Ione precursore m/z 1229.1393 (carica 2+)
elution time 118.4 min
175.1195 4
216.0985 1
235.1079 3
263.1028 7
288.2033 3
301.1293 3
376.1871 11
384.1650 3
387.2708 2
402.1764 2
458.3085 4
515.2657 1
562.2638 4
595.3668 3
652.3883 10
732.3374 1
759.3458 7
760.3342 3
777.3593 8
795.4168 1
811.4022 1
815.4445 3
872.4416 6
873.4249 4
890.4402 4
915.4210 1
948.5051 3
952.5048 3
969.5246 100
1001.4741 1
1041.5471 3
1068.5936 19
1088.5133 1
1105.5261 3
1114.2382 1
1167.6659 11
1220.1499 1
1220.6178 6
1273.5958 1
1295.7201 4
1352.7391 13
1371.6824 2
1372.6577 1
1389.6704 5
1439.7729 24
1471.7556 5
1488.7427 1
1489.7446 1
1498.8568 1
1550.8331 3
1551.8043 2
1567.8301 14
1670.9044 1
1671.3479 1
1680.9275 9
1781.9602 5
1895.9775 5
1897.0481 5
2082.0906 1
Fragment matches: y1 (175.1195), internal-NT (216.0985), a2 (235.1079), b2 (263.1028), y2 (288.2033), internal-WN (301.1293), b3 (376.1871), internal-WNT-H2O (384.1650), y3 (387.2708), internal-WNT (402.1764), y4 (458.3085), b4 (562.2638), y5 (595.3668), y6 (652.3883), b6-H2O (759.3458), b6-NH3 (760.3342), b6 (777.3593), y7 (815.4445), b7 (890.4402), y18++ (948.5051), y9-NH3 (952.5048), y9 (969.5246), b8-NH3 (1001.4741), y19++ (1041.5471), y10 (1068.5936), b9-NH3 (1088.5133), b9 (1105.5261), y11 (1167.6659), precursor-NH3++ (1220.6178), b11-NH3 (1273.5958), y12 (1295.7201), y13 (1352.7391), b12-H2O (1371.6824), b12-NH3 (1372.6577), b12 (1389.6704), y14 (1439.7729), b13 (1488.7427), b13 isotope (1489.7446), y15 (1567.8301), y16 (1680.9275), y17 (1781.9602), y19 (2082.0906)
Interpretation: DFIWNTLQSGQVVPGYGHAVLR
Match probability: 99%
Monoisotopic mass: 2456.2601 Da
Precursor error: +1.6 ppm
Explained intensity: 88%
Backbone bonds with an ion: 19 of 21
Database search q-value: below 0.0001
Protein match: Citrate synthase (NEMVEDRAFT_v1g82156, A7RI62)

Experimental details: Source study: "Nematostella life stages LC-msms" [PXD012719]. Species sampled: Nematostella vectensis. Cleavage enzyme: trypsin. Instrument: Q Exactive; fragmentation: HCD.